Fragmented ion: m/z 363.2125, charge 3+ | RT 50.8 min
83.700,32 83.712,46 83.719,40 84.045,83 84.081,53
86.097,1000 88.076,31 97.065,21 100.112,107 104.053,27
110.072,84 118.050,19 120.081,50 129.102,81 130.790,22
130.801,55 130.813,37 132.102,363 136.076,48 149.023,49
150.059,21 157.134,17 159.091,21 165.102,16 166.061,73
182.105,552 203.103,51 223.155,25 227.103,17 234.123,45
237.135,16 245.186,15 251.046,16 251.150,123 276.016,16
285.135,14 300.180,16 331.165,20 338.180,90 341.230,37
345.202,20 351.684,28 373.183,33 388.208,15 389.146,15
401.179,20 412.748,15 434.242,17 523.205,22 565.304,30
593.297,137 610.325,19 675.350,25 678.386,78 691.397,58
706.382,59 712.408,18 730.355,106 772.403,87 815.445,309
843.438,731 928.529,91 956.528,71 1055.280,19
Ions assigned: L/I immonium at 86.097, M immonium at 104.053, H immonium at 110.072, y1 at 132.102, a2 at 223.155, y2 at 245.186, b2 at 251.150, b5^2 at 338.180, b3 at 388.208, b5 at 675.350, b6 at 772.403, a7 at 815.445, b7 at 843.438, a8 at 928.529, b8 at 956.528
Proposed sequence: IHHRMPAIL [99%]
Molecular formula: C49H82N16O10S | Theoretical neutral mass: 1086.6121 Da | Precursor error: +3.3 ppm | Share of listed intensity explained: 56% | Bonds covered: 6 of 8 | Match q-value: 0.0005 | From protein: Abasic site processing protein HMCES (HMCES, Q96FZ2) | Protein positions: 209-217 | Taxon: Homo sapiens | Measured neutral mass: 1086.616 Da

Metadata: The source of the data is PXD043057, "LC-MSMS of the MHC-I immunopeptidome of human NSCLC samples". Material from Homo sapiens was analysed. Sample details: material: lung tumor tissue; clinical group: non-small cell lung carcinoma; extract: MHC class I immunoprecipitation (W6/32), eluted peptides. Digestion: none; peptides measured without protease treatment. Which instrument? orbitrap.